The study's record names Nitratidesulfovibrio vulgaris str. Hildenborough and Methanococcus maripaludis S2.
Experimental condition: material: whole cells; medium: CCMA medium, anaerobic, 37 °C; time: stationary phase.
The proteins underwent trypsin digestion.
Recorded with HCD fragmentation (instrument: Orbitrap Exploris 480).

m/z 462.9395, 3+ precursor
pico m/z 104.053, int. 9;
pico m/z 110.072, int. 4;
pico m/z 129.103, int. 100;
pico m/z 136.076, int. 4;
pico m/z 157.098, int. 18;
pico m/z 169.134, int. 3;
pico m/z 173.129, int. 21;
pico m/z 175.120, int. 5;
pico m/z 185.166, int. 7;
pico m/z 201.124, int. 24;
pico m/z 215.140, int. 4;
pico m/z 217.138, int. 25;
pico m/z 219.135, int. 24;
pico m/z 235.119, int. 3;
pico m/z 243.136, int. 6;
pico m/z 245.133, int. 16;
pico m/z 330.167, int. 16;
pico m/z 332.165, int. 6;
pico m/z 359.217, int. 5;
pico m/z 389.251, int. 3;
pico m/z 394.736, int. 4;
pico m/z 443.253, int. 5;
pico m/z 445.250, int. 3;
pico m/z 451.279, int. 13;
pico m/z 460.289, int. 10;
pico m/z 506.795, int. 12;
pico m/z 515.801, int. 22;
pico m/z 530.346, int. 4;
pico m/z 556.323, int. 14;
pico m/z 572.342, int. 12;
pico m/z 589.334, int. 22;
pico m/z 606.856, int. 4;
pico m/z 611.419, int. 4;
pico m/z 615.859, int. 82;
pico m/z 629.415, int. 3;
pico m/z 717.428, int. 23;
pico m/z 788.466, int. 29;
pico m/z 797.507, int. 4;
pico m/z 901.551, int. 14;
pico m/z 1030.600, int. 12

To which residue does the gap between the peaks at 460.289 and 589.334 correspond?
Gap: 129.045 | Match: glutamate (E) | Residue mass: 129.043

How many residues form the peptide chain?
The peptide is 13 residues long.

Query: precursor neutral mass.
Take the m/z, subtract 1.00728, multiply what remains by 3, and you get 1385.797 Da.

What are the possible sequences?
GVSLELAKEALTR
Confidence: 99%
Also possible: none

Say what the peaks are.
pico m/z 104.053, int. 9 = unassigned;
pico m/z 110.072, int. 4 = unassigned;
pico m/z 129.103, int. 100 = a(2);
pico m/z 136.076, int. 4 = unassigned;
pico m/z 157.098, int. 18 = b(2);
pico m/z 169.134, int. 3 = unassigned;
pico m/z 173.129, int. 21 = int. SL-CO;
pico m/z 175.120, int. 5 = y(1);
pico m/z 185.166, int. 7 = unassigned;
pico m/z 201.124, int. 24 = int. SL;
pico m/z 215.140, int. 4 = int. LT;
pico m/z 217.138, int. 25 = unassigned;
pico m/z 219.135, int. 24 = unassigned;
pico m/z 235.119, int. 3 = unassigned;
pico m/z 243.136, int. 6 = int. LE;
pico m/z 245.133, int. 16 = unassigned;
pico m/z 330.167, int. 16 = int. SLE;
pico m/z 332.165, int. 6 = unassigned;
pico m/z 359.217, int. 5 = y(6)(2+);
pico m/z 389.251, int. 3 = y(3);
pico m/z 394.736, int. 4 = y(7)(2+);
pico m/z 443.253, int. 5 = int. SLEL;
pico m/z 445.250, int. 3 = unassigned;
pico m/z 451.279, int. 13 = y(8)(2+);
pico m/z 460.289, int. 10 = y(4);
pico m/z 506.795, int. 12 = y(9)-H2O(2+);
pico m/z 515.801, int. 22 = y(9)(2+);
pico m/z 530.346, int. 4 = unassigned;
pico m/z 556.323, int. 14 = b(11)(2+);
pico m/z 572.342, int. 12 = y(10)(2+);
pico m/z 589.334, int. 22 = y(5);
pico m/z 606.856, int. 4 = unassigned;
pico m/z 611.419, int. 4 = unassigned;
pico m/z 615.859, int. 82 = y(11)(2+);
pico m/z 629.415, int. 3 = unassigned;
pico m/z 717.428, int. 23 = y(6);
pico m/z 788.466, int. 29 = y(7);
pico m/z 797.507, int. 4 = unassigned;
pico m/z 901.551, int. 14 = y(8);
pico m/z 1030.600, int. 12 = y(9)

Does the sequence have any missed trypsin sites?
missed=1; after K8.

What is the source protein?
Large ribosomal subunit protein uL16 (rplP, Q72CH3, Nitratidesulfovibrio vulgaris), residues 108 to 120.